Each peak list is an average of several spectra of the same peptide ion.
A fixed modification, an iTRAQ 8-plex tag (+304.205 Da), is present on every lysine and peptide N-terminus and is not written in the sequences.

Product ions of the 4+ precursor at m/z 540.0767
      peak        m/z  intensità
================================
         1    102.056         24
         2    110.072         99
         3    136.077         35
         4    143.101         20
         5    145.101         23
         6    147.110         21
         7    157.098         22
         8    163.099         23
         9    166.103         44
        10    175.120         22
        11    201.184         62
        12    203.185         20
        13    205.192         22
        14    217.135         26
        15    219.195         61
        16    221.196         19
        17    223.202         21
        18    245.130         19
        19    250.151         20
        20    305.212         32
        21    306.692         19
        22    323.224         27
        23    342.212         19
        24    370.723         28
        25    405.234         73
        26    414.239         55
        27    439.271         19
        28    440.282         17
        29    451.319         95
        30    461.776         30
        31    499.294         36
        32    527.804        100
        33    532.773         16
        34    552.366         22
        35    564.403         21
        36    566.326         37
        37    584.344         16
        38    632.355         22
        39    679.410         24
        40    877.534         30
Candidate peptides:
1. GHIAGSINLLPSEIK	99%
PTMs: only the fixed ones
Chemical formula: C83[13C]14H165N25[15N]2O27
Explained intensity: 53%
Backbone bonds with an ion: 10 of 14
From protein: Uncharacterized protein YibN (yibN, P0AG27)
Order not shown by the fragments: G1-H2, I7-N8, P11-E13
Matched peaks:
mz,ion
102.06,immonium E
110.07,immonium H
250.15,b2^2
305.21,whole tag
306.69,b3^2
342.21,b4^2
370.72,b5^2
405.23,b6-18^2
414.24,b6^2
439.27,y5^2
451.32,y1
461.78,b7-18^2
499.29,b2
527.80,b8^2
564.40,y2
584.34,b9^2
877.53,y5

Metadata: The sample comes from Escherichia coli. Fragmentation was done with HCD.